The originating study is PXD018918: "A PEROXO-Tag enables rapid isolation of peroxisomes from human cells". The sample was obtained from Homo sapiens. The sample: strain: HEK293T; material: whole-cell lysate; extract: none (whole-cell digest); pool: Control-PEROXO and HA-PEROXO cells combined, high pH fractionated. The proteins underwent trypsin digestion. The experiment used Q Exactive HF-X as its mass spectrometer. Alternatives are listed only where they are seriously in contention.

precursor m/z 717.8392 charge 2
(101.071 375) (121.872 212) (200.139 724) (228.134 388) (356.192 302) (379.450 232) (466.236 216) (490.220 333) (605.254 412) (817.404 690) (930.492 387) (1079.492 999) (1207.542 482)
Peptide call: NLQC[Methylthio]LVIDEADR
Estimated confidence: confident
Modified residues: methylthio (MMTS) blocking on C4 | Elemental formula: C58H99N17O21S2 | Theoretical neutral mass: 1433.6643 Da | Precursor mass error: -0.3 ppm | Bonds covered: 6 of 11 | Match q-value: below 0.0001 | Order not fixed by the main ion series: N1-L2, V6-I7, E9-R12
Fragment annotation: 101.071 Q immonium; 200.139 a2; 228.134 b2; 356.192 b3; 490.220 y4; 605.254 y5; 817.404 y7; 930.492 y8; 1079.492 y9; 1207.542 y10